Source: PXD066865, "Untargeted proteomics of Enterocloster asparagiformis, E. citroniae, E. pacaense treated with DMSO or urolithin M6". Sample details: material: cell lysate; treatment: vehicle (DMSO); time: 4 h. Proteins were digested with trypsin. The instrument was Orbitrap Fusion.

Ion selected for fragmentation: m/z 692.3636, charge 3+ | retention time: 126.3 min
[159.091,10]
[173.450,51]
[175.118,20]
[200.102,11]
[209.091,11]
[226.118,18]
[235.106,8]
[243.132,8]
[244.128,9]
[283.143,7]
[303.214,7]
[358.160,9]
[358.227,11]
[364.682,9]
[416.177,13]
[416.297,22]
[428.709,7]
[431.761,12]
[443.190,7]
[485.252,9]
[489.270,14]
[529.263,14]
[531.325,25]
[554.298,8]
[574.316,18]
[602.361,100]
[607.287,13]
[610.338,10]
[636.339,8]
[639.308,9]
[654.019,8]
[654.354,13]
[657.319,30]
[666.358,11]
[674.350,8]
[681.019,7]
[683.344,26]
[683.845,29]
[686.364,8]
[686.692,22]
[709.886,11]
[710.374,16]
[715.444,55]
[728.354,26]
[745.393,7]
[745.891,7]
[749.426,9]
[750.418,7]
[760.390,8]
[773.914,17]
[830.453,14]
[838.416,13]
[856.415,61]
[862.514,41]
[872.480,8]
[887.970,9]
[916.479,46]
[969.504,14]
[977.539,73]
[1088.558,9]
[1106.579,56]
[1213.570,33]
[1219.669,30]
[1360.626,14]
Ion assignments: y1 +R 175.118 | y2 +K 303.214 | y3 +I 416.297 | y4 +D 531.325 | y5 +A 602.361 | y6 +I 715.444 | y6 2+ 358.227 | y7 +F 862.514 | y7 2+ 431.761 | y8 +D 977.539 | y8 2+ 489.270 | y9 +E 1106.579 | y10 +L 1219.669 | y10 2+ 610.338 | y12 2+ +AQ 709.886 | y14 2+ +GA 773.914 | y15 2+ +L 830.453 | y16 2+ +D 887.970 | y17 2+ +G 916.479 | y18 3+ +K 654.019 | b2 +DK 244.128 | b4 +GD 416.177 | b5 +L 529.263 | b7 +GA 657.319 | b8 +A 728.354 | b8 2+ 364.682 | b9 +Q 856.415 | b9 2+ 428.709 | b10 +L 969.504 | b10 2+ 485.252 | b12 +ED 1213.570 | b12 2+ 607.287 | b13 +F 1360.626 | y9-H2O 1088.558 | b2-H2O 226.118 | b3-H2O 283.143 | b7-H2O 639.308 | parent-H2O 3+ 686.364 | parent-NH3 3+ 686.692 | internal-AQ 200.102 | internal-LE 243.132 | internal-LED 358.160 | y18 3+ isotope 654.354
Candidates, best first:
* DKGDLGAAQLEDFIADIKR (0.99)
Calculated mass: 2074.0695 Da | Precursor mass error: -0.2 ppm | Backbone bonds with an ion: 17 of 18 | Species: Enterocloster citroniae | Order taken from the database: G6-A7